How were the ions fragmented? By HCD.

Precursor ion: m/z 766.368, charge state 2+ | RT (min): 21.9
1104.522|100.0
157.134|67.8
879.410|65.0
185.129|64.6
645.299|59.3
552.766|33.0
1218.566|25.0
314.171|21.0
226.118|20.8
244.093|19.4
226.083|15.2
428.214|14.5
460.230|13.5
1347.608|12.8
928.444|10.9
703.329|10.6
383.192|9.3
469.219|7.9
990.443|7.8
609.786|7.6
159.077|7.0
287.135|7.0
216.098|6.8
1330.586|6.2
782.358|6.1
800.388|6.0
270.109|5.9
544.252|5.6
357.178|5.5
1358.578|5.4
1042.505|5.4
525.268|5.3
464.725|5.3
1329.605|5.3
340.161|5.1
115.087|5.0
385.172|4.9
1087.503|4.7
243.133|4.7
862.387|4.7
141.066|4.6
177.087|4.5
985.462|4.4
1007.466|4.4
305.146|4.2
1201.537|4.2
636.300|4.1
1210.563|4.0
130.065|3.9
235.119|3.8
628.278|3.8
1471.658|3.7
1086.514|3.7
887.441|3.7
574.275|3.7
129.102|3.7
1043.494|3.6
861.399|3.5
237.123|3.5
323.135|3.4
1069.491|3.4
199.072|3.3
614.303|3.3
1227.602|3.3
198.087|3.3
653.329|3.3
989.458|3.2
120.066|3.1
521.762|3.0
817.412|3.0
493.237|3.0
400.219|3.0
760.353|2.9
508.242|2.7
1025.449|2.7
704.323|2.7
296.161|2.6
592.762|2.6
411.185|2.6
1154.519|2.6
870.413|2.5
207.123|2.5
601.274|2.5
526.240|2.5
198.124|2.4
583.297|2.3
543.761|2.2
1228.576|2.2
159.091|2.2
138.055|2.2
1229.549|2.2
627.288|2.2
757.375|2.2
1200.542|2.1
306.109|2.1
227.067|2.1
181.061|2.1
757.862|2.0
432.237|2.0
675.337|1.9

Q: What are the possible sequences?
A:
1. ALENPQPHPGWQGT: 99%

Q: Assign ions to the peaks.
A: {"y(1)+": 120.07, "a(2)+": 157.13, "y(2)-H2O+": 159.08, "immonium W": 159.09, "y(2)+": 177.09, "b(2)+": 185.13, "internal PQ-CO": 198.12, "internal PH-CO": 207.12, "internal EN-CO": 216.10, "internal EN-H2O": 226.08, "internal PQ": 226.12, "internal PH": 235.12, "internal LE": 243.13, "internal EN": 244.09, "y(3)-H2O+": 287.14, "b(3)-H2O+": 296.16, "y(3)+": 305.15, "b(3)+": 314.17, "internal NPQ": 340.16, "internal LEN": 357.18, "a(4)+": 400.22, "b(4)-NH3+": 411.19, "b(4)+": 428.21, "internal PQPH": 460.23, "internal PGWQ": 469.22, "b(5)-NH3+": 508.24, "b(5)+": 525.27, "internal PGWQG": 526.24, "y(10)-H2O++": 543.76, "y(10)-NH3++": 544.25, "y(10)++": 552.77, "y(11)-NH3++": 601.27, "y(11)++": 609.79, "b(11)++": 614.30, "y(6)-H2O+": 627.29, "y(6)-NH3+": 628.28, "b(6)-NH3+": 636.30, "y(6)+": 645.30, "b(6)+": 653.33, "internal PHPGWQ": 703.33, "precursor-NH3++": 757.86, "y(7)+": 782.36, "y(8)-H2O+": 861.40, "y(8)-NH3+": 862.39, "b(8)-NH3+": 870.41, "y(8)+": 879.41, "b(8)+": 887.44, "y(9)-H2O+": 989.46, "y(9)-NH3+": 990.44, "y(9)+": 1007.47, "y(10)-H2O+": 1086.51, "y(10)-NH3+": 1087.50, "y(10)+": 1104.52, "y(11)-NH3+": 1201.54, "b(11)-NH3+": 1210.56, "y(11)+": 1218.57, "b(11)+": 1227.60, "y(12)-H2O+": 1329.61, "y(12)-NH3+": 1330.59, "y(12)+": 1347.61}